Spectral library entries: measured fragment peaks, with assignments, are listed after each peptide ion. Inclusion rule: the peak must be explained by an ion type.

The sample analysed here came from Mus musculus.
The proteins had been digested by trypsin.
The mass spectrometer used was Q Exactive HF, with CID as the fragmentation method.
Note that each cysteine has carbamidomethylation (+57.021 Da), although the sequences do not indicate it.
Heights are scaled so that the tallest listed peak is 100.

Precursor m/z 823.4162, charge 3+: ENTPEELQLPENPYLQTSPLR
341.147 8 int(PEN)
345.137 9 b3
385.254 7 y3
407.739 3 y7++
469.229 5 int(PEEL)
472.288 16 y4
484.277 7 int(ELQL)
571.235 8 b5
573.341 30 y5
597.293 14 int(PEELQ)
601.262 3 int(PENPY)
682.267 6 b6-H2O
698.872 4 y12-H2O++
700.285 15 b6
701.396 40 y6
710.374 13 int(PEELQL)
714.347 8 int(PENPYL)
795.350 9 b7-H2O
796.329 7 b7-NH3
797.456 3 y7-NH3
813.362 10 b7
814.484 40 y7
876.466 8 y15-NH3++
923.407 16 b8-H2O
941.428 40 b8
949.510 5 y16++
977.556 10 y8
1036.503 23 b9-H2O
1037.477 4 b9-NH3
1054.508 52 b9
1074.602 74 y9
1188.640 37 y10
1394.654 16 b12
1414.736 100 y12
1491.725 10 b13
1527.815 31 y13
1768.966 15 y15
2106.129 6 y18-H2O
2124.116 13 y18
Posterior probability: 0.99

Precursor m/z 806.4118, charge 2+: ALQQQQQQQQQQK
275.168 14 y2
385.221 4 y3-H2O
386.204 8 y3-NH3
403.228 22 y3
441.250 8 b4
513.280 4 y4-H2O
531.293 16 y4
552.284 7 b5-NH3
569.305 31 b5
642.325 20 y5-NH3
650.323 8 y10++
659.347 9 y5
680.329 28 b6-NH3
697.362 9 b6
714.353 5 y11++
770.387 6 y6-NH3
787.410 22 y6
808.394 5 b7-NH3
825.433 6 b7
915.465 18 y7
936.444 3 b8-NH3
953.487 21 b8
1043.529 30 y8
1064.500 3 b9-NH3
1081.529 3 b9
1154.553 5 y9-NH3
1171.586 8 y9
1192.574 5 b10-NH3
1209.594 6 b10
1611.819 100 parent
Posterior probability: 0.99

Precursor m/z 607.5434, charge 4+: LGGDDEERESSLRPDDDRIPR
271.184 1 y4++
385.221 1 int(DRI)
656.382 7 y5
1426.729 2 y12
1656.749 4 b15
1711.873 2 y14
1771.773 23 b16
1969.960 1 y16
2042.916 3 b18
2067.953 1 y17-NH3
2084.990 6 y17
2257.052 10 y19
2296.052 19 y20-H2O
2314.071 25 y20
2427.146 100 parent
Posterior probability: 0.99